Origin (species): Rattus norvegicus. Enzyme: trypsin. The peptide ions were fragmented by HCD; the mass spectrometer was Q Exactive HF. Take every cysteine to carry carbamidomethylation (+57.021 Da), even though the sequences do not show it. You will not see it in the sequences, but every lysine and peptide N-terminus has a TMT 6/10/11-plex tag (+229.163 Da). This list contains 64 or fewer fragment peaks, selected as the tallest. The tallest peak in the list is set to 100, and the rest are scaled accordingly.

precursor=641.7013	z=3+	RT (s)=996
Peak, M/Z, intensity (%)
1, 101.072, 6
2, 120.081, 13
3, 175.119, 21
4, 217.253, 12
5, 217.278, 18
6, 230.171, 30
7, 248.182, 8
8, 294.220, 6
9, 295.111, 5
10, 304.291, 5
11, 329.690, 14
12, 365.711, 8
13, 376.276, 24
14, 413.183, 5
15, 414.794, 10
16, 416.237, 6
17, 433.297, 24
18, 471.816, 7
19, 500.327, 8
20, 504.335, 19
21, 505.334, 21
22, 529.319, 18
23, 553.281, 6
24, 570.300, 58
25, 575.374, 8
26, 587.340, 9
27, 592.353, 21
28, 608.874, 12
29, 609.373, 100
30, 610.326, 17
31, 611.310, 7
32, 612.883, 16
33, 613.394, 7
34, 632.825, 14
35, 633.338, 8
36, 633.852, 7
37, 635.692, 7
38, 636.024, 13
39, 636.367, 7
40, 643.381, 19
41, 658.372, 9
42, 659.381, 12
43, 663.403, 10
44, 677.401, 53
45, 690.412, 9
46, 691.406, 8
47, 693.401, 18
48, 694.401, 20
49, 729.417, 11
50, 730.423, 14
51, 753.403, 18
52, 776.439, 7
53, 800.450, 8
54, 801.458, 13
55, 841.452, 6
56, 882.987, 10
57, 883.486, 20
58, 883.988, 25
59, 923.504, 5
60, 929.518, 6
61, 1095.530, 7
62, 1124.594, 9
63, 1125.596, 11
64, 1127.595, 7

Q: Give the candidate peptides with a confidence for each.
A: KLQGGGPQEPPNSR
Reliability: very strong, 99%

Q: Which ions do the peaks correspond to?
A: immonium Q (101.072), y1 (175.119), intact tag (230.171), b1++ (294.220), b3++ (414.794), b5++ (471.816), b6++ (500.327), y5-NH3 (553.281), y5 (570.300), b8++ (612.883), prec-NH3+++ (636.024), b9++ (677.401), y11 (1095.530)

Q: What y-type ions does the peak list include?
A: y1, y5 and y11.

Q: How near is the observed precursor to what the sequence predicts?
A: The m/z calculates to 641.6986, so the error is +4.2 ppm.

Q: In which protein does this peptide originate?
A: Kinesin light chain (Klc2, A0A8I5Y868), residues 633 to 646.